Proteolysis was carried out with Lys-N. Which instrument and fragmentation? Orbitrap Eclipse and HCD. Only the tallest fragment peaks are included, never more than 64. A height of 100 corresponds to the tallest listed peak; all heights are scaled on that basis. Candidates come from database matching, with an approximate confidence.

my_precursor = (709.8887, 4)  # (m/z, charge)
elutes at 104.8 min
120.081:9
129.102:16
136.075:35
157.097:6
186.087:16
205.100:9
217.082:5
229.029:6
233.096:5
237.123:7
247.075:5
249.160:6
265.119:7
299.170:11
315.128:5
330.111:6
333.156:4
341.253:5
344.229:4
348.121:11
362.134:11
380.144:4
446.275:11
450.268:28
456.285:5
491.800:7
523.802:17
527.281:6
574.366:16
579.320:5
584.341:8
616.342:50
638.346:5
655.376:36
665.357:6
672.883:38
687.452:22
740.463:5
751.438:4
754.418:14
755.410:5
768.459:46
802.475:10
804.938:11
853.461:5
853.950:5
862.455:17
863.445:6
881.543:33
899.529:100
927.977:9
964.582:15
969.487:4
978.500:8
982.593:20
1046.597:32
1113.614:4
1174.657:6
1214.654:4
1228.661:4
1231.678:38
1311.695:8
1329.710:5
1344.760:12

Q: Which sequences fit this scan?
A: KLVDQALLTMDTYLGQFPDIKSRIA
Conf.: high

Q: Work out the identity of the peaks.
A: 120.081: immonium F; 136.075: immonium Y; 186.087: internal-GQ; 205.100: internal-TM-28; 217.082: internal-DT; 233.096: internal-TM; 237.123: internal-TY-28; 247.075: internal-MD; 265.119: internal-TY; 299.170: internal-LGQ; 315.128: internal-DQA; 330.111: internal-TMD-18; 333.156: internal-GQF; 341.253: b3; 344.229: y6(2+); 348.121: internal-TMD; 362.134: internal-DTY-18; 380.144: internal-DTY; 446.275: y4; 450.268: y8(2+); 456.285: b4; 491.800: b9(2+); 523.802: y9(2+); 574.366: y5; 579.320: y10-17(2+); 584.341: b5; 616.342: y11(2+); 638.346: b6-17; 655.376: b6; 665.357: b12(2+); 672.883: y12(2+); 687.452: y6; 740.463: a7; 751.438: b7-17; 754.418: y13(2+); 768.459: b7; 802.475: y7; 804.938: y14(2+); 862.455: y15(2+); 881.543: b8; 899.529: y8; 927.977: y16(2+); 964.582: b9-18; 978.500: y17(2+); 982.593: b9; 1046.597: y9; 1174.657: y10; 1214.654: y11-17; 1228.661: b11; 1231.678: y11; 1311.695: b12-18; 1329.710: b12; 1344.760: y12

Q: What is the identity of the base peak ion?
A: You are looking at y8 at m/z 899.529, which corresponds to the last 8 residues (PDIKSRIA), charge 1+.

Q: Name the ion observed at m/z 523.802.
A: The ion observed at m/z 523.802 is y9(2+). It represents the last 9 residues (FPDIKSRIA), charge 2+.

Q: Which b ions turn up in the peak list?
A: b3, b4, b5, b6, b7, b8, b9, b11 and b12.